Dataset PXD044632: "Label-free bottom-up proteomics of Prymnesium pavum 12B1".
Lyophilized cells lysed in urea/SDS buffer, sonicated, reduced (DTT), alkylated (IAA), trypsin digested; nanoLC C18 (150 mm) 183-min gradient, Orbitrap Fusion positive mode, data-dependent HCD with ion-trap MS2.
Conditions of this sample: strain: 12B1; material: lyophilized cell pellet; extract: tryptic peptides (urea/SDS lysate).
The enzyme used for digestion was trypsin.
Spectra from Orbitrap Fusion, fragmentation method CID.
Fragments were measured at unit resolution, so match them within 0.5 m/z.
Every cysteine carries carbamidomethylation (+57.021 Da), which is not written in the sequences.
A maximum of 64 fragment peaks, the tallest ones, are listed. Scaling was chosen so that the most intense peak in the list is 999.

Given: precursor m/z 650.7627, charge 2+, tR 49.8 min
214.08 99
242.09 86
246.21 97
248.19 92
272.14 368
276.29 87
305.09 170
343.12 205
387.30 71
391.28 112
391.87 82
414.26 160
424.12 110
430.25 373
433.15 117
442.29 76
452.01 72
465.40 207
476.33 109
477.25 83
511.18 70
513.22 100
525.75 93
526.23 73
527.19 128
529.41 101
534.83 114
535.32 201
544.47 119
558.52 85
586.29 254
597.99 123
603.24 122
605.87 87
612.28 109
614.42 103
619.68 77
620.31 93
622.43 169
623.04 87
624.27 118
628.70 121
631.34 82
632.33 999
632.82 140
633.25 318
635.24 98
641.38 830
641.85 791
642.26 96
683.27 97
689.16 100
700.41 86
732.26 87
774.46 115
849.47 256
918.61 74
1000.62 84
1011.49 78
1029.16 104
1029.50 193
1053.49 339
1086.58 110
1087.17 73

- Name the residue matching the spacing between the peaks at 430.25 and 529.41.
  Here the gap is 99.16, a match for valine (V) with its residue mass of 99.07.

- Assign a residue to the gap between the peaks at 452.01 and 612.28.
  The two peaks differ by 160.27; this matches cysteine (C) with carbamidomethylation, residue mass 160.03.

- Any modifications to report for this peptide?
  None to report.

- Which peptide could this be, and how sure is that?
  SCGFCCVSAPR (prob. 0.99)

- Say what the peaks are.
  248.19 b2
272.14 y2
305.09 b3
343.12 y3
424.12 a4
430.25 y4
452.01 b4
511.18 y5-18
529.41 y5
612.28 b5
641.38 precursor-18^2+
849.47 y7
1011.49 b9-18
1029.50 b9
1053.49 y9